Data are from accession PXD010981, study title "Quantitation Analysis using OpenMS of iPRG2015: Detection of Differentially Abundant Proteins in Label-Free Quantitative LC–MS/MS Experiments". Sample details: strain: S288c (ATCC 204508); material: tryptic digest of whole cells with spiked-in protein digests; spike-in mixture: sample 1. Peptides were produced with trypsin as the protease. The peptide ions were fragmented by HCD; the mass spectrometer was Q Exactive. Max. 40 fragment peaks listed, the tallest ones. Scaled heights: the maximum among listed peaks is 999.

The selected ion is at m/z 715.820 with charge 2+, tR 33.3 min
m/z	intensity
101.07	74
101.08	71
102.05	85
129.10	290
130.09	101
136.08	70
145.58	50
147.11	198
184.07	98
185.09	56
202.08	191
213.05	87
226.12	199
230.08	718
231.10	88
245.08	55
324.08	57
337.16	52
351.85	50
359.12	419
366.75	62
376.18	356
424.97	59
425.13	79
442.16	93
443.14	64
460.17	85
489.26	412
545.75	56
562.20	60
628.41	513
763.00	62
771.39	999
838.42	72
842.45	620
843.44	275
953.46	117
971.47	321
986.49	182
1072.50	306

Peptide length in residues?
Its length is 14 residues.

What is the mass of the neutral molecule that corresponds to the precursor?
Using (m/z − 1.00728) × 2, the mass is 1429.625 Da.

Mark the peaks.
147.11 is y1, 376.18 is y4, 489.26 is y5, 771.39 is y8, 842.45 is y9, 971.47 is y10, 1072.50 is y11, 230.08 is b2, 359.12 is b3, 460.17 is b4, 129.10 is y1-H2O, 130.09 is y1-NH3, 953.46 is y10-H2O, 213.05 is b2-NH3, 442.16 is b4-H2O, 443.14 is b4-NH3, 202.08 is a2, 226.12 is int. PQ, 231.10 is int. ET, 245.08 is int. DE, 101.07 is Q immonium, 102.05 is E immonium

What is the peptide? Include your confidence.
  NDETEAGPQLGGDK - 0.99

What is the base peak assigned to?
Peak m/z 771.39 -> y8: the last 8 residues (GPQLGGDK), charge 1+.

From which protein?
Mitochondrial intermembrane space import and assembly protein 40 (MIA40, P36046), residues 116 to 129.

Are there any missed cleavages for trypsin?
None were missed.

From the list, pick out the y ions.
y1, y4, y5, y8, y9, y10 and y11.